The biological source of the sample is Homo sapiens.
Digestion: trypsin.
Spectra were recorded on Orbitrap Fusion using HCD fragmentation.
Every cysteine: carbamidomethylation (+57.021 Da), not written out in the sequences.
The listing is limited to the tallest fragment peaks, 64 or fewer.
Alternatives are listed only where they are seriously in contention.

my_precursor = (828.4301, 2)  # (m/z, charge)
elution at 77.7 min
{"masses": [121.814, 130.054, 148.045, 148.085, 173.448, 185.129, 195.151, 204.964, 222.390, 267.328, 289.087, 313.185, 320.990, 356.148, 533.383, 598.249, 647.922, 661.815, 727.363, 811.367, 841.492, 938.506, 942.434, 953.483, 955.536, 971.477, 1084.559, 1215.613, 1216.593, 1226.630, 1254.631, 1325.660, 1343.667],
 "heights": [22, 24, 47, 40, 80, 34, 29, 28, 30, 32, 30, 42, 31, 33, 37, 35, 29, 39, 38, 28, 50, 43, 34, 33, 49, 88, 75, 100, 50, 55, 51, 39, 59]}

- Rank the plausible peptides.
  {"LAQQMENRPSVQAAL": "98%"}

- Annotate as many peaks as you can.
  841.49	y8+
955.54	y9+
1084.56	y10+
1215.61	y11+
1343.67	y12+
185.13	b2+
313.19	b3+
971.48	b8+
1254.63	b11+
727.36	b13++
938.51	y9-NH3+
1325.66	y12-H2O+
1226.63	a11+

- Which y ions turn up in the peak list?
  y8, y9, y10, y11 and y12.

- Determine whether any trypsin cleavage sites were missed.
  No missed cleavages.